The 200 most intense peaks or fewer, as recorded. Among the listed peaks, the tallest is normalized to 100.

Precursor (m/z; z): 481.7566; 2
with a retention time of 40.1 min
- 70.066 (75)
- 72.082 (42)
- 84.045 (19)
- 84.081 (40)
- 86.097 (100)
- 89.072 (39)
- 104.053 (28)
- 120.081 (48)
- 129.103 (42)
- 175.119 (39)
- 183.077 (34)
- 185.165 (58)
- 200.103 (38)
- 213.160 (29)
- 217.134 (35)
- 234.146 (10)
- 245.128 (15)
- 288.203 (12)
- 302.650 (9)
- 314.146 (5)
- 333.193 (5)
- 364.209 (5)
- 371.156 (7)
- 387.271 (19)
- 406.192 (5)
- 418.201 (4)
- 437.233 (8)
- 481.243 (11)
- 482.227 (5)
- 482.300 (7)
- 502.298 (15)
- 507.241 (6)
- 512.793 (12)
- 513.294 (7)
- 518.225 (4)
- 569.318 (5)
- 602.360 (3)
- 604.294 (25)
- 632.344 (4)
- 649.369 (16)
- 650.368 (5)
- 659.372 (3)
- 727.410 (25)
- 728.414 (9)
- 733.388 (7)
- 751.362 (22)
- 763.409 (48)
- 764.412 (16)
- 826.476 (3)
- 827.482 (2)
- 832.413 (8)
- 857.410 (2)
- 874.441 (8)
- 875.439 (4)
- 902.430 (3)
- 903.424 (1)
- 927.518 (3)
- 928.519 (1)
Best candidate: AQNFDVIR
Reliability: 99%
Competing matches: none
Elemental formula: C42H67N13O13
Intensity explained: 53%
Bond coverage: 6 of 7
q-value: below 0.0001
Measured neutral mass: 961.499 Da
Order taken from the database: A1-Q2
Explained peaks:
86.097 imm(L/I)
185.165 internal-VI-28
120.081 imm(F)
763.409 y6
72.082 imm(V)
175.119 y1
200.103 b2
183.077 b2-17
213.160 internal-VI
84.045 imm(Q-17)
387.271 y3
764.412 y6 M+1
649.369 y5
502.298 y4
288.203 y2
874.441 y7-17
437.233 y7-18^2
650.368 y5 M+1
314.146 b3
875.439 y7-17 M+1
632.344 y5-17

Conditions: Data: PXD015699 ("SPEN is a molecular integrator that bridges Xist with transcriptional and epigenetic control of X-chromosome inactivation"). Source organism: Mus musculus. Recorded for this sample: material: nuclear extract; extract: GFP-trap immunoprecipitate. The protease here was trypsin. Acquisition details: instrument Q Exactive HF-X, fragmentation HCD.